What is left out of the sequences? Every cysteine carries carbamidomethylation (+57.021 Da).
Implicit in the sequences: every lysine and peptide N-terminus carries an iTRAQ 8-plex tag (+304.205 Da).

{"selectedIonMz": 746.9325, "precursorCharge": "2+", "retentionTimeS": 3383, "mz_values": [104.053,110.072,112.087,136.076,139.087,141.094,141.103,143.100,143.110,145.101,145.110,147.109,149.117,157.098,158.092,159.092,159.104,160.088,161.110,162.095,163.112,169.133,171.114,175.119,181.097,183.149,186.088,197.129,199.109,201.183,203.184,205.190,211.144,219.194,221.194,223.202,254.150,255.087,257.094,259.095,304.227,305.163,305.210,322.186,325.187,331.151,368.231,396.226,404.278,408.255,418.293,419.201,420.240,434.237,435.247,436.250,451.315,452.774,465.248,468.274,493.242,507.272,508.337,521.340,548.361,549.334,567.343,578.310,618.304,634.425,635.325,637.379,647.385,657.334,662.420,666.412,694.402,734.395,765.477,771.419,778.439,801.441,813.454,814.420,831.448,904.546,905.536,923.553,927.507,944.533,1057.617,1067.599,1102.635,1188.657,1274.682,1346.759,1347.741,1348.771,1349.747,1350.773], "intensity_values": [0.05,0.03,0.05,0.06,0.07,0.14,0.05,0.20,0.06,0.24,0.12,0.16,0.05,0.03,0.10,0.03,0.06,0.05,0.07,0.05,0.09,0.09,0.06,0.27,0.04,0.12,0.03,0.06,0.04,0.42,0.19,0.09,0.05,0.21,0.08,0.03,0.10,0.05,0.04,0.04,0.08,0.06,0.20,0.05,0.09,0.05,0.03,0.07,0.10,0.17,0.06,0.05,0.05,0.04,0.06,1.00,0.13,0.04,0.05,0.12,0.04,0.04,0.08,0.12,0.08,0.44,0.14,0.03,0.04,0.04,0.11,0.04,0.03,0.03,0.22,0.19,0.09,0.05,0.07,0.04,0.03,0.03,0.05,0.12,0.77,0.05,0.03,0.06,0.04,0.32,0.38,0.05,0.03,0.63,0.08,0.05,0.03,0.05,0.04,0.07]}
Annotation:
y1 +R: 175.119
y2 +F: 322.186
y4 +AN: 507.272
y5 +A: 578.310
y6 +G: 635.325
y7 +V: 734.395
y8 +P: 831.448
y9 +L: 944.533
y10 +I: 1057.617
b1 +M: 436.250
b2 +I: 549.334
b3 +L: 662.420
y1-NH3: 158.092
y2-NH3: 305.163
y3-NH3: 419.201
y6-NH3: 618.304
y8-NH3: 814.420
y9-NH3: 927.507
a1: 408.255
a2: 521.340
a3: 634.425
internal VG: 157.098
internal PV-CO: 169.133
internal LP-CO: 183.149
internal AN: 186.088
internal PV: 197.129
internal LP: 211.144
internal PVG: 254.150
internal PVGA: 325.187
internal PVGAA: 396.226
imm. M: 104.053
imm. R-NH3: 112.087
Ranked matches:
#1 MILPVGAANFR 0.99
Chemical formula: C61[13C]7H113N18[15N]O16S | Calculated monoisotopic mass: 1491.8539 Da | Bonds covered: 9 of 10 | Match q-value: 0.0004 | From protein: Alpha-enolase (ENO1, P06733) | Taxon: Homo sapiens | Observed mass: 1491.850 Da | Order not shown by the fragments: A8-N9

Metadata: The sample was obtained from Homo sapiens. Conditions of this sample: material: uterosacral ligament connective tissue. The protein sample was treated with trypsin for digestion. What were the spectra measured on? Q Exactive.